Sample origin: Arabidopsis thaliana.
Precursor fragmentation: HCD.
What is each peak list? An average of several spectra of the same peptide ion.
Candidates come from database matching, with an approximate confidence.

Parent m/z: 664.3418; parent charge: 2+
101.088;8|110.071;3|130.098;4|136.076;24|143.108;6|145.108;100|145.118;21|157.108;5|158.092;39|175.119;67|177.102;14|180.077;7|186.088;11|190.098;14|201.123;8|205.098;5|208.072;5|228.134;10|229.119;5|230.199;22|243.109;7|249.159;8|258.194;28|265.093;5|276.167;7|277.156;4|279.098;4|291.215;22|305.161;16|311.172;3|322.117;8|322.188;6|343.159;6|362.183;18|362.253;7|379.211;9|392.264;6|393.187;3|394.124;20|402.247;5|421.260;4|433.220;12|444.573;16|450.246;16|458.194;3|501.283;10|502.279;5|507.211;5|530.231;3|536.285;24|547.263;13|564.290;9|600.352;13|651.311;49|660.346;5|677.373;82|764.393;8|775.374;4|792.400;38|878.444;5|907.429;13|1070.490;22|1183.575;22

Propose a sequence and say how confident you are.
[iTRAQ4plex]-LYDDLNAGFR
How sure: firm, 99%

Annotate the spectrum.
cleaved tag = 145.108, y6 = 677.373, y1 = 175.119, b4 = 651.311, y1-NH3 = 158.092, y7 = 792.400, b1 = 258.194, imm. Y = 136.076, b3 = 536.285, a1 = 230.199, y9 = 1070.490, internal YDD = 394.124, y3-NH3 = 362.183, y2-NH3 = 305.161, y4 = 450.246, internal GF-CO = 177.102, y5-NH3 = 547.263, y8 = 907.429, y4-NH3 = 433.220, internal NA = 186.088, internal LN = 228.134, y3 = 379.211, y5 = 564.290, b5 = 764.393, internal DL-CO = 201.123, internal NAG = 243.109, internal DLN = 343.159, y2 = 322.188, internal DL = 229.119, internal YDDL = 507.211, b6 = 878.444, internal GF = 205.098, y6-NH3 = 660.346, y1-H2O = 157.108, internal YD = 279.098, b2 = 421.260, y7-NH3 = 775.374, internal DDLN = 458.194